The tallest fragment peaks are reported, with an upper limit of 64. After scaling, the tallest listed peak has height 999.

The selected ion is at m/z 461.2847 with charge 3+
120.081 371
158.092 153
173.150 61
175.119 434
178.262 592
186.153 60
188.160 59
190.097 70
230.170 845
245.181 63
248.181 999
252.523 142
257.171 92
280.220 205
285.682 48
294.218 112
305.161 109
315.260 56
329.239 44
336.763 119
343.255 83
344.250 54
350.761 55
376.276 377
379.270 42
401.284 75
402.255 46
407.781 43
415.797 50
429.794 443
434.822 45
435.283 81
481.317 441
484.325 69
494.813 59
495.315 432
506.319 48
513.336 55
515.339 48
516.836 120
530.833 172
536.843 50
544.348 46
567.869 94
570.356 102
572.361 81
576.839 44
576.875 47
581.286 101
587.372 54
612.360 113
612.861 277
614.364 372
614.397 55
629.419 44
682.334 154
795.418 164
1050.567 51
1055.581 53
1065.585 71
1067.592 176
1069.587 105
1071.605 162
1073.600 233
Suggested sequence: [TMT6plex]-K[TMT6plex]LTGMAFR
Estimated probability: 0.99
Formula: C57[13C]8H110N14[15N]2O14S; Monoisotopic mass: 1380.8317 Da; Explained intensity: 36%; Cleavage: one end was not made by the enzyme; Stretches of unproven order: none
Matched peaks: 175.119 y1 +R, 581.286 y5, 682.334 y6 +T, 795.418 y7 +L, 294.218 b1²⁺ +[TMT6plex]-K[TMT6plex], 350.761 b2²⁺ +L, 401.284 b3²⁺ +T, 429.794 b4²⁺ +G, 495.315 b5²⁺ +M, 530.833 b6²⁺ +A, 158.092 y1-NH3, 305.161 y2-NH3, 120.081 immonium F, 230.170 whole tag

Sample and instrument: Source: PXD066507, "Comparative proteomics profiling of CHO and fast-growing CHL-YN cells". The analysed material came from Cricetulus griseus. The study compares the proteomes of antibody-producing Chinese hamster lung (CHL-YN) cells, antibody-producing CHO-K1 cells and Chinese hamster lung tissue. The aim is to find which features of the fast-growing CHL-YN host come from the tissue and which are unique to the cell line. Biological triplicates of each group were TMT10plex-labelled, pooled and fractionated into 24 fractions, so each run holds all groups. The sample: tmt channels: CHO-K1-IgG cells, CHL-YN-IgG cells, lung tissue (triplicates); fraction: 23. Proteolysis: trypsin. Spectra were acquired by HCD fragmentation; the instrument was Orbitrap Fusion Lumos.